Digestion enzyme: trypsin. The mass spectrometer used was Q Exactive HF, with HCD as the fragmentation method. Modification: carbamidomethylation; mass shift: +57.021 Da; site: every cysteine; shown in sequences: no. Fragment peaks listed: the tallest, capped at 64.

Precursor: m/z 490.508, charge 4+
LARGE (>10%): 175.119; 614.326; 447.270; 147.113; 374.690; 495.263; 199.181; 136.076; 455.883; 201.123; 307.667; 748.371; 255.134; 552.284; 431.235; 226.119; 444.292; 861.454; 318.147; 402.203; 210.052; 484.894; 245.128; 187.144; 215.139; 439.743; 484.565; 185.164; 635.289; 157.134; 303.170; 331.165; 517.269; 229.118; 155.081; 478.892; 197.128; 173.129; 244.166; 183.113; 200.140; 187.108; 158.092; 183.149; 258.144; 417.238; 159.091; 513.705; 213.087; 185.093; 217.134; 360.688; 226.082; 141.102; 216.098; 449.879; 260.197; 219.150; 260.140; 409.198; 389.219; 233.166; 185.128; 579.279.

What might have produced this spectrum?
DRHPELIQNLEPQVDR
Match confidence: very strong

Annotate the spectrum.
175.119 y1
614.326 y5
374.690 b6^2+
495.263 b8^2+
307.667 y5^2+
748.371 b6
552.284 b9^2+
431.235 b7^2+
861.454 b7
318.147 b5^2+
635.289 b5
517.269 y4
158.092 y1-17
409.198 b3
389.219 y3

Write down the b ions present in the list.
b3, b5, b6, b7, b8 and b9.

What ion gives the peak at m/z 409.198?
m/z 409.198 corresponds to b3, i.e. the first 3 residues (DRH), charge 1+.

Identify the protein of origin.
Uncharacterized protein F37A4.1 (F37A4.1, P41879, Caenorhabditis elegans), residues 407 to 422.

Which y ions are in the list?
y1, y3, y4 and y5.